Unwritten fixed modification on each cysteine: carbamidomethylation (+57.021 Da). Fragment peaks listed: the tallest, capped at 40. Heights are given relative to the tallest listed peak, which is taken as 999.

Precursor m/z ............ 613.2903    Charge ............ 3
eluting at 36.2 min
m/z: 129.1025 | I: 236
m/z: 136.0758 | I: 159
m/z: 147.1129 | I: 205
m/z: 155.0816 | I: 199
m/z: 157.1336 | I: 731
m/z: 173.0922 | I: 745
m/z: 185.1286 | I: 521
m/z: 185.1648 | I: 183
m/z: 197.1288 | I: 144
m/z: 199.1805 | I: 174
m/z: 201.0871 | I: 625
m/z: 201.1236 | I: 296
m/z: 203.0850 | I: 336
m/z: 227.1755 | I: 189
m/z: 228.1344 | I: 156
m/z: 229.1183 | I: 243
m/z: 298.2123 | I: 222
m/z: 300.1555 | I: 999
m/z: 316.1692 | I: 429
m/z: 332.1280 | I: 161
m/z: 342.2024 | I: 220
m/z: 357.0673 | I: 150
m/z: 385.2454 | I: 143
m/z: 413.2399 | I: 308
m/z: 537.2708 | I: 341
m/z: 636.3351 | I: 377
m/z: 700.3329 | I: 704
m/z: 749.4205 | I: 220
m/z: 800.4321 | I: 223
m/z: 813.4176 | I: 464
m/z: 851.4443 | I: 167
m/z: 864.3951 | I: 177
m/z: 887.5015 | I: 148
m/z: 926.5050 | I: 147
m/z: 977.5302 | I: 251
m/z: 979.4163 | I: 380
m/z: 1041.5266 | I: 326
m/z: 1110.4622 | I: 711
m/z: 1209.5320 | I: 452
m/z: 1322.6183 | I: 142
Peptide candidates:
- AEMALLVMDEEEDSKK | 0.99
Modified residues: none
Monoisotopic mass: 1836.8485 Da
Error: +0.3 ppm
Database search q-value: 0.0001
Protein: ESF1 homolog (Esf1, Q3V1V3)
Protein's organism: Mus musculus
Fragment ions:
- 147.1129: y1
- 864.3951: y7
- 979.4163: y8
- 1110.4622: y9
- 1209.5320: y10
- 1322.6183: y11
- 201.0871: b2
- 332.1280: b3
- 129.1025: y1-H2O
- 173.0922: a2
- 298.2123: internal-ALL
- 316.1692: internal-MAL
Likely interfering peptide: ALDLLYGM[Oxidation]VSK (2+), giving b2 185.1286, b3 300.1555, b4 413.2399, y5 537.2708, y6 700.3329, y7 813.4176, y8 926.5050, y9 1041.5266

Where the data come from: The sample was taken from Mus musculus. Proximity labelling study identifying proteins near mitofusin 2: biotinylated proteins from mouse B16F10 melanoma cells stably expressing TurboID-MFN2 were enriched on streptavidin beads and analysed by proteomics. Sample conditions: strain: B16F10; material: cells; genotype: stable expression of TurboID-MFN2; extract: streptavidin pull-down of biotinylated proteins. Enzymatic digestion was performed using trypsin. Measured on Q Exactive (HCD).